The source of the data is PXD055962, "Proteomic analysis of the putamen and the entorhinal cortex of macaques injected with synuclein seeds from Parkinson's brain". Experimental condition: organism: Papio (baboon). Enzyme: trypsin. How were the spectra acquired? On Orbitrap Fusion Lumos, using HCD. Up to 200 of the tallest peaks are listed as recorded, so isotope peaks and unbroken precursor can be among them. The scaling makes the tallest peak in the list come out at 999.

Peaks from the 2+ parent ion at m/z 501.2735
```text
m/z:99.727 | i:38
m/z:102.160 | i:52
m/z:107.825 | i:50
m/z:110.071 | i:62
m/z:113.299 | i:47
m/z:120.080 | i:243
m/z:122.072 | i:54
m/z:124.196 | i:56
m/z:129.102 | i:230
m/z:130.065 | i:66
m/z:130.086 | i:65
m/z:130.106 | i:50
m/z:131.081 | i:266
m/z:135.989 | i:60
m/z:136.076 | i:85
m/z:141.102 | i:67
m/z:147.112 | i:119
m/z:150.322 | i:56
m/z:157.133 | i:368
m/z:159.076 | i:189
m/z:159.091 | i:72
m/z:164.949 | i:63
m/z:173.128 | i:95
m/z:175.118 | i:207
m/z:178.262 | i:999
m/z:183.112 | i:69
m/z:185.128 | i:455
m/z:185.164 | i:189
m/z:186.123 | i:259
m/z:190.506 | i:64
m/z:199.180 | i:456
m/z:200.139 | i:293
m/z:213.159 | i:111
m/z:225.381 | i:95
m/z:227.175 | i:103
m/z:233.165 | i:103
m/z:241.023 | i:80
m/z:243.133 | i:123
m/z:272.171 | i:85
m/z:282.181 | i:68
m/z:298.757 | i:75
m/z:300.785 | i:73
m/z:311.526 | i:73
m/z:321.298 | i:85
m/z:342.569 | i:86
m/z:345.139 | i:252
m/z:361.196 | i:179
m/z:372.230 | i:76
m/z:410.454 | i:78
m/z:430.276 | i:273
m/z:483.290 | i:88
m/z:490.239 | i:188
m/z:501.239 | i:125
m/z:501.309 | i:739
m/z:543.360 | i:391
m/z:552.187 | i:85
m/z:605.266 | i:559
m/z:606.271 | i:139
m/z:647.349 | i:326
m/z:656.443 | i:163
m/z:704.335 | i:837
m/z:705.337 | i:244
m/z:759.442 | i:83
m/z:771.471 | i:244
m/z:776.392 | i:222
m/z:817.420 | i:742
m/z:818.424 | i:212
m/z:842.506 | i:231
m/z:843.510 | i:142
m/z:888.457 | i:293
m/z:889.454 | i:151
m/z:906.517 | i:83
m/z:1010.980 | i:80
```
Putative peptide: LAIVDEWR (very strong)
Modifications: none
Molecular formula: C46H72N12O13
Share of listed intensity explained: 34%
Cleavages seen: 7 of 7
Source protein: N-acylneuraminate cytidylyltransferase (CMAS, A0A096MYY9)
Peak labels:
ion	m/z
y5	704.335
y6	817.420
y4	605.266
b2	185.128
a2	157.133
y7	888.457
y5 13C	705.337
y6 13C	818.424
y1	175.118
y3	490.239
y2	361.196
y7 13C	889.454
y4 13C	606.271
imm(W)	159.091
Looks chimeric with: SAADIIALAR (2+), giving b2 159.076, b4 345.139, y4 430.276, y5 543.360, y6 656.443, y7 771.471, y8 842.506